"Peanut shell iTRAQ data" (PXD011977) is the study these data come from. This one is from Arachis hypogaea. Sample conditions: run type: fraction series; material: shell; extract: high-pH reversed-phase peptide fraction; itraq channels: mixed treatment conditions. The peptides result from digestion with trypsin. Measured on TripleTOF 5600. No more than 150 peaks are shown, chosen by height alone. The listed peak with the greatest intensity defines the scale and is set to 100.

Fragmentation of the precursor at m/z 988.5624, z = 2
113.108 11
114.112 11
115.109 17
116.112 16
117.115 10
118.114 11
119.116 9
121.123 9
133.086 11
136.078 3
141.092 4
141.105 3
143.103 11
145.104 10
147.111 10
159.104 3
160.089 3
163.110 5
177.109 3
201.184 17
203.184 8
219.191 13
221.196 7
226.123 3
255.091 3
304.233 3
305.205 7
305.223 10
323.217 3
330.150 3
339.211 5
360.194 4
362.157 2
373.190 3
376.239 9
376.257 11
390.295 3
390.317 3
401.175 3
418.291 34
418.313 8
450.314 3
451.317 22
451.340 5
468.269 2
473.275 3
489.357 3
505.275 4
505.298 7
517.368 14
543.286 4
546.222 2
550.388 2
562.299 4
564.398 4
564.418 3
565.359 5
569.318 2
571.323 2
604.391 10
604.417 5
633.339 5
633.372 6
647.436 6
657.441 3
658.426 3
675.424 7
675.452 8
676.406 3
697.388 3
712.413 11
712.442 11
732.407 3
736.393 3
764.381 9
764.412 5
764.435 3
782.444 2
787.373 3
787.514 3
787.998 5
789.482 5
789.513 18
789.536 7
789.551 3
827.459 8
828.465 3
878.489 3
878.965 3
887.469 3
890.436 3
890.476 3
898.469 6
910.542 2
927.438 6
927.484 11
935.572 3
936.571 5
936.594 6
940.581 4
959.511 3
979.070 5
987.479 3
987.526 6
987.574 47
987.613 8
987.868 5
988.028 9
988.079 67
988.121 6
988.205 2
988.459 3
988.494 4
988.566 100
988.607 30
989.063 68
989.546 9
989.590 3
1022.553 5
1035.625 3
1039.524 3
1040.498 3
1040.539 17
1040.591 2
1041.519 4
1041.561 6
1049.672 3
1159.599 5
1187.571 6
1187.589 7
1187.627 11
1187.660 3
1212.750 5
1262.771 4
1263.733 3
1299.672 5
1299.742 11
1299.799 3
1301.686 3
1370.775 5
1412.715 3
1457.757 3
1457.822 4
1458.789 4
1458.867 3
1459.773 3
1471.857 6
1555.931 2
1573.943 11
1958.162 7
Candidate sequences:
  [iTRAQ8plex]-AEGAMYLFPQIK[iTRAQ8plex] (0.99)
Precursor mass error: +2.0 ppm | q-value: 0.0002 | Neutral mass: 1975.110 Da
Explained peaks:
451.32 y1
789.51 y4
1040.54 b7
115.11 reporter ion
116.11 reporter ion
118.11 reporter ion
376.26 b1
113.11 reporter ion
114.11 reporter ion
117.12 reporter ion
119.12 reporter ion
121.12 reporter ion
764.38 b5
675.42 y3-NH3
505.30 b2
1187.59 b8
1471.86 y10
927.44 b6
1212.75 y7
936.57 y5
633.34 b4
564.40 y2
1049.67 y6
736.39 a5
136.08 Imm-Y
1412.72 b10